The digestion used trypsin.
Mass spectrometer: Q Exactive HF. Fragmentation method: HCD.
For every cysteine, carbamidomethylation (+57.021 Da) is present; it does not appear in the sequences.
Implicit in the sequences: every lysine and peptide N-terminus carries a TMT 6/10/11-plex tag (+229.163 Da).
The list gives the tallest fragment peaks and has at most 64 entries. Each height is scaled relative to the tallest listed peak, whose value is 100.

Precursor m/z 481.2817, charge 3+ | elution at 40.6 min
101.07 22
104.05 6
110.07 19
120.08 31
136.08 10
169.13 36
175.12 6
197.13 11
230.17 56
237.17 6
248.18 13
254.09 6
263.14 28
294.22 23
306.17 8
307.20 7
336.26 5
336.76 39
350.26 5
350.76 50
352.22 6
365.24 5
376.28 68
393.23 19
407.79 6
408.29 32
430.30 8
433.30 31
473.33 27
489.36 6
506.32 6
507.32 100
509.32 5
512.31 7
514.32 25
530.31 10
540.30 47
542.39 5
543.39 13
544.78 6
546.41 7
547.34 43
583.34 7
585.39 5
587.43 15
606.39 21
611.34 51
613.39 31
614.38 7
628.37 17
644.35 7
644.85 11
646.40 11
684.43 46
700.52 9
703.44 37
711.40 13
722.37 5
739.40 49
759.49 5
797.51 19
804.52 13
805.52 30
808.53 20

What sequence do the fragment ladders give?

The precursor at m/z 481.2817 with charge 3+ has a neutral mass of 1440.823 Da.

y series, read from the C-terminus, starting from water plus a proton (19.018):
y1 376.28: +357.26 = K(+229.16)
y2 507.32: +131.04 = M
y3 606.39: +99.07 = V
y4 703.44: +97.05 = P
Delta mass, final y ion to intact peptide (MH+): 738.39 = an unread stretch

From a start of one proton (1.007), the b ions read from the N-terminal end:
b1 393.23: +392.22 = Y with the terminal +229.16
b2 540.30: +147.07 = F
b3 611.34: +71.04 = A
b4 739.40: +128.06 = Q

Match = YFAQPVMK, mass (calc.) = 1440.820 Da.

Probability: 0.99
Fragment ions:
| m/z | ion |
|---|---|
| 376.28 | y1 |
| 507.32 | y2 |
| 606.39 | y3 |
| 703.44 | y4 |
| 352.22 | y4++ |
| 393.23 | b1 |
| 540.30 | b2 |
| 611.34 | b3 |
| 739.40 | b4 |
| 722.37 | b4-NH3 |
| 365.24 | a1 |
| 512.31 | a2 |
| 583.34 | a3 |
| 711.40 | a4 |
| 101.07 | imm Q |
| 104.05 | imm M |
| 120.08 | imm F |
| 136.08 | imm Y |
| 230.17 | whole tag |